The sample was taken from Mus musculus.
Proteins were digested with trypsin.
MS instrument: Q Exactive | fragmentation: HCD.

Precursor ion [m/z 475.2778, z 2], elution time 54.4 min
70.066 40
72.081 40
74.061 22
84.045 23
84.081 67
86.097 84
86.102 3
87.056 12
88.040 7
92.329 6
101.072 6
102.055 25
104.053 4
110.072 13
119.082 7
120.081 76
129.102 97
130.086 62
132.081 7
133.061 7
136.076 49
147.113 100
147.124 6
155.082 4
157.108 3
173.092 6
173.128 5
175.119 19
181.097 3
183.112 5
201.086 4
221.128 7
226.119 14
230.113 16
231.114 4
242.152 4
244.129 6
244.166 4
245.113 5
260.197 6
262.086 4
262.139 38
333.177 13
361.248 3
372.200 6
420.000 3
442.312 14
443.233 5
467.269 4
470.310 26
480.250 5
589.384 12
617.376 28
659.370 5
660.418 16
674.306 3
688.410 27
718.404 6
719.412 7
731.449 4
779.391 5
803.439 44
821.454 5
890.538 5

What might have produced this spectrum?
  RLSIFADK | 99%

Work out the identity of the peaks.
* 84.081 = imm(K-17)
* 86.097 = imm(L/I)
* 88.040 = imm(D)
* 120.081 = imm(F)
* 129.102 = y1-18
* 130.086 = y1-17
* 147.113 = y1
* 244.129 = y2-18
* 245.113 = y2-17
* 262.139 = y2
* 333.177 = y3
* 442.312 = a4
* 470.310 = b4
* 480.250 = y4
* 589.384 = a5
* 617.376 = b5
* 660.418 = a6
* 688.410 = b6
* 803.439 = b7

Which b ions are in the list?
b4, b5, b6 and b7.